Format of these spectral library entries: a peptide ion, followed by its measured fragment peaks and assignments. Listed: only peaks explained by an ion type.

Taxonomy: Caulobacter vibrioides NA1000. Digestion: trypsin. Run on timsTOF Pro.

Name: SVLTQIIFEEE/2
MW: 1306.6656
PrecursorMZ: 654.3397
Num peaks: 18
259.0887 598 y2-H2O
343.1947 224 internal LTQ
401.2377 412 b4
406.1413 348 y3
406.1597 344 internal FEE
456.2788 405 internal LTQI
511.2871 281 b5-H2O
529.2990 300 b5
535.1995 184 y4-H2O
553.2143 493 y4
624.3685 918 b6-H2O
625.3530 141 b6-NH3
642.3817 999 b6
666.2998 460 y5
755.4624 519 b7
761.3768 150 y6-H2O
885.5210 138 b8-NH3
902.5420 124 b8
Match confidence: 99%